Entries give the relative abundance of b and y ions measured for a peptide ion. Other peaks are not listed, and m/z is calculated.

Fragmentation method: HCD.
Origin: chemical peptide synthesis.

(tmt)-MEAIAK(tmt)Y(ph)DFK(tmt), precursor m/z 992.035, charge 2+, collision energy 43
(361.211, 0.46) "b1"
(376.276, 0.37) "y1"
(490.253, 1.00) "b2"
(523.344, 0.95) "y2"
(551.838, 0.03) "b6^2"
(561.290, 1.00) "b3"
(638.371, 0.13) "y3"
(673.353, 0.03) "b7^2"
(674.374, 0.50) "b4"
(711.894, 0.02) "y7^2"
(730.867, 0.04) "b8^2"
(745.412, 0.28) "b5"
(747.412, 0.03) "y8^2"
(881.401, 0.08) "y4"
(1102.669, 0.09) "b6"
(1460.726, 0.03) "b8"

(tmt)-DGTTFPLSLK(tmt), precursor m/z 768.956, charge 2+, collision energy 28
(345.197, 0.31) "b1"
(376.276, 0.37) "y1"
(402.219, 0.09) "b2"
(489.360, 0.16) "y2"
(503.266, 0.20) "b3"
(576.392, 0.22) "y3"
(604.314, 0.31) "b4"
(689.476, 0.05) "y4"
(751.382, 0.71) "b5"
(786.529, 1.00) "y5"
(848.435, 0.03) "b6"
(933.597, 0.17) "y6"
(961.519, 0.11) "b7"
(1034.645, 0.14) "y7"
(1048.551, 0.09) "b8"
(1135.692, 0.04) "y8"
(1161.635, 0.11) "b9"
(1192.714, 0.16) "y9"

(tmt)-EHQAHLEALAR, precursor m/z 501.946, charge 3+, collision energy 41
(175.119, 0.63) "y1"
(246.156, 0.08) "y2"
(248.639, 0.15) "b2^2"
(312.669, 0.41) "b3^2"
(348.187, 0.11) "b4^2"
(359.213, 0.58) "b1"
(405.235, 0.10) "y7^2"
(416.717, 0.20) "b5^2"
(430.277, 0.46) "y4"
(473.259, 0.10) "b6^2"
(537.780, 0.12) "b7^2"
(559.320, 0.85) "y5"
(573.299, 0.06) "b8^2"
(624.330, 1.00) "b3"
(672.404, 0.97) "y6"
(695.367, 0.89) "b4"
(809.463, 0.34) "y7"
(880.500, 0.20) "y8"
(1008.559, 0.09) "y9"

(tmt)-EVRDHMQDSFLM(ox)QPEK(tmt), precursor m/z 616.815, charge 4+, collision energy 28
(301.689, 0.37) "y3^2"
(365.718, 0.02) "y4^2"
(376.276, 0.15) "y1"
(439.236, 0.03) "y5^2"
(443.214, 0.02) "b9^3"
(492.236, 0.03) "b10^3"
(505.318, 0.12) "y2"
(529.931, 0.06) "b11^3"
(563.287, 0.07) "b7^2"
(578.943, 0.13) "b12^3"
(579.283, 0.11) "y12^3"
(602.371, 1.00) "y3"
(620.801, 0.06) "b8^2"
(621.629, 0.05) "b13^3"
(664.317, 0.11) "b9^2"
(730.430, 0.09) "y4"
(737.851, 0.46) "b10^2"
(794.393, 0.53) "b11^2"
(867.911, 0.25) "b12^2"
(868.421, 0.19) "y12^2"
(931.940, 0.09) "b13^2"

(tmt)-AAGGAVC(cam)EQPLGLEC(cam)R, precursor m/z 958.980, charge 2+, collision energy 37
(175.119, 0.51) "y1"
(301.207, 1.00) "b1"
(335.150, 0.69) "y2"
(372.244, 0.54) "b2"
(429.266, 0.26) "b3"
(464.192, 0.10) "y3"
(486.287, 0.43) "b4"
(557.324, 0.78) "b5"
(634.298, 0.22) "y5"
(656.393, 0.75) "b6"
(747.382, 0.06) "y6"
(816.424, 0.29) "b7"
(844.435, 0.65) "y7"
(945.466, 0.47) "b8"
(972.493, 0.34) "y8"
(1073.525, 0.58) "b9"
(1101.536, 0.15) "y9"
(1261.566, 0.24) "y10"
(1283.661, 0.08) "b11"
(1340.683, 0.04) "b12"
(1360.635, 0.14) "y11"
(1431.672, 0.07) "y12"
(1488.693, 0.10) "y13"
(1545.715, 0.23) "y14"
(1616.752, 0.23) "y15"

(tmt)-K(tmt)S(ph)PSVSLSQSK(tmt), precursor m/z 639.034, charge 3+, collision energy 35
(294.218, 0.30) "b1^2"
(376.276, 0.53) "y1"
(377.717, 0.97) "b2^2"
(463.308, 0.66) "y2"
(469.759, 0.05) "b4^2"
(519.293, 0.06) "b5^2"
(562.810, 0.09) "b6^2"
(581.337, 0.15) "y9^2"
(587.428, 0.11) "b1"
(591.366, 0.45) "y3"
(619.352, 0.09) "b7^2"
(678.398, 1.00) "y4"
(791.482, 0.20) "y5"
(878.514, 0.64) "y6"
(977.583, 0.20) "y7"
(1161.668, 0.64) "y9"

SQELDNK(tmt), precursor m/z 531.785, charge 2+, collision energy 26
(216.098, 0.90) "b2"
(345.140, 0.69) "b3"
(359.718, 0.01) "y4^2"
(376.276, 0.24) "y1"
(424.240, 0.11) "y5^2"
(458.225, 0.15) "b4"
(488.269, 0.04) "y6^2"
(490.319, 0.49) "y2"
(573.251, 0.08) "b5"
(605.346, 1.00) "y3"
(687.294, 0.01) "b6"
(718.430, 0.65) "y4"
(847.472, 0.81) "y5"

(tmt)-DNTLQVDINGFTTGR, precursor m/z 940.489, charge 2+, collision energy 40
(175.119, 0.60) "y1"
(232.140, 0.20) "y2"
(333.188, 0.18) "y3"
(345.197, 0.88) "b1"
(434.236, 0.15) "y4"
(459.240, 0.57) "b2"
(560.288, 0.90) "b3"
(581.304, 0.09) "y5"
(638.326, 0.21) "y6"
(673.372, 0.66) "b4"
(752.369, 0.15) "y7"
(801.430, 0.69) "b5"
(865.453, 1.00) "y8"
(900.499, 0.15) "b6"
(980.480, 0.16) "y9"
(1015.526, 0.62) "b7"
(1079.548, 0.13) "y10"
(1128.610, 0.06) "b8"
(1207.607, 0.09) "y11"
(1242.653, 0.04) "b9"
(1299.674, 0.04) "b10"
(1320.691, 0.08) "y12"
(1421.738, 0.05) "y13"
(1535.781, 0.07) "y14"

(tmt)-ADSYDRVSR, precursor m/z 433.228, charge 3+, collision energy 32
(175.119, 0.18) "y1"
(259.164, 0.45) "y4^2"
(262.151, 0.10) "y2"
(301.207, 0.03) "b1"
(316.677, 0.01) "y5^2"
(361.219, 0.13) "y3"
(398.209, 0.01) "y6^2"
(416.234, 0.49) "b2"
(441.725, 1.00) "y7^2"
(469.232, 0.12) "b6^2"
(499.239, 0.04) "y8^2"
(503.266, 0.27) "b3"
(517.320, 0.02) "y4"
(518.767, 0.03) "b7^2"
(562.283, 0.10) "b8^2"
(666.330, 0.09) "b4"
(781.357, 0.13) "b5"

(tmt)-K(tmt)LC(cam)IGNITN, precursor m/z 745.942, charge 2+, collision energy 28
(133.061, 0.03) "y1"
(234.108, 0.12) "y2"
(347.193, 0.01) "y3"
(487.317, 0.10) "b4^2"
(515.828, 0.04) "b5^2"
(518.257, 0.01) "y5"
(572.849, 0.58) "b6^2"
(587.428, 0.06) "b1"
(629.391, 1.00) "b7^2"
(679.915, 0.98) "b8^2"
(791.372, 0.01) "y7"
(860.543, 0.03) "b3"
(904.456, 0.01) "y8"
(973.627, 0.04) "b4"
(1030.648, 0.03) "b5"
(1144.691, 0.06) "b6"
(1257.775, 0.05) "b7"